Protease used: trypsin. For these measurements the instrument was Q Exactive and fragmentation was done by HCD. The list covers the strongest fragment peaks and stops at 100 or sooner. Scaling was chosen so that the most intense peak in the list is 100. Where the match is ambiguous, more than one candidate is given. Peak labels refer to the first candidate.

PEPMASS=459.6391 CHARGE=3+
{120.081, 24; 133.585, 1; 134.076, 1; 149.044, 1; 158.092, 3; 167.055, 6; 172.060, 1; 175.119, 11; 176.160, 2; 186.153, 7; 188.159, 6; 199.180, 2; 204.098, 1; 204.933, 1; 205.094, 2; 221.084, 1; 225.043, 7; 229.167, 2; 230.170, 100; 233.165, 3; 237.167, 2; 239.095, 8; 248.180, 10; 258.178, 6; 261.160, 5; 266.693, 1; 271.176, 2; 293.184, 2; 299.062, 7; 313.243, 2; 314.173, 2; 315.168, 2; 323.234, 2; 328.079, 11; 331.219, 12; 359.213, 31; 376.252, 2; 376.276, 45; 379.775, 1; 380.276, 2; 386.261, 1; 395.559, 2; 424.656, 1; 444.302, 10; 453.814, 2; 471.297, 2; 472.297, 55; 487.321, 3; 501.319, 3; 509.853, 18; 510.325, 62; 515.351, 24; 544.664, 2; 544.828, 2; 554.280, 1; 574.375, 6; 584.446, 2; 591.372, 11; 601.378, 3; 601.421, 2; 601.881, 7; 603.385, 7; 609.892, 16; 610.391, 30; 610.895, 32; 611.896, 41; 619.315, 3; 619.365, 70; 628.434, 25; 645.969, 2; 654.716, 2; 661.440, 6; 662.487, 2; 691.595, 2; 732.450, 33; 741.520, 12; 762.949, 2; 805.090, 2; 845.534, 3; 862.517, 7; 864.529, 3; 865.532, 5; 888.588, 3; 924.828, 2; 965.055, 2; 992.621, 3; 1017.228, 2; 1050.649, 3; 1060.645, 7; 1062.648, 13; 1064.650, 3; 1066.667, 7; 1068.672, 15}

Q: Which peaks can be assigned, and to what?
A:
- 120.081: F immonium
- 230.170: cleaved tag
- 233.165: LF-CO internal
- 258.178: y2-NH3 2+
- 261.160: LF internal
- 266.693: y2 2+
- 323.234: y3 2+
- 331.219: a1
- 359.213: b1
- 376.276: y1
- 379.775: y4 2+
- 444.302: a2
- 472.297: b2
- 501.319: b6 2+
- 509.853: y6 2+
- 515.351: y2-NH3
- 591.372: a3
- 619.365: b3
- 628.434: y3-NH3
- 732.450: b4
- 741.520: y4-NH3
- 845.534: b5
- 888.588: y5-NH3

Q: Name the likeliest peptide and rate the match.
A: [TMT6plex]-ELFLLRK[TMT6plex]
Confidence: 0.98